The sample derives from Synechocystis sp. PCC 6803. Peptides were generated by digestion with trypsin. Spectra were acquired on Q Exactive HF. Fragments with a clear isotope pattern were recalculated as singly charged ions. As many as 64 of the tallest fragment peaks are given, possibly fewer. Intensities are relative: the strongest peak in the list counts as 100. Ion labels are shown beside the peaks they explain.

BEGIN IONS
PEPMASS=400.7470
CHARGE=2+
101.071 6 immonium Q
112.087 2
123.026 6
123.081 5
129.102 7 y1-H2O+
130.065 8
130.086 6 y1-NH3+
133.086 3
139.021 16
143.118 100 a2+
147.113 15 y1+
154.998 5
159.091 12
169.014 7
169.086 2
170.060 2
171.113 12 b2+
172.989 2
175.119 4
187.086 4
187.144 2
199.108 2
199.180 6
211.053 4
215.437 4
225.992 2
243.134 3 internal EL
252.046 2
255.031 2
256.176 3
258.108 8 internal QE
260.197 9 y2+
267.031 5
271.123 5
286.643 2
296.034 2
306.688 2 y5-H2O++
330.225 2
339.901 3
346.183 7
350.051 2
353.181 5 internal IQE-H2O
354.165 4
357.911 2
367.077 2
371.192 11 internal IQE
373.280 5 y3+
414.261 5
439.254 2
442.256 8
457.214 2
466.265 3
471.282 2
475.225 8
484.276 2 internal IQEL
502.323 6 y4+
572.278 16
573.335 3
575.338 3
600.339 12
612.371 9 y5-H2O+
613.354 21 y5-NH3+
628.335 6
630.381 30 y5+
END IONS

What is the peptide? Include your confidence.
GIQELIK
How sure: high

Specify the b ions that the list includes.
b2.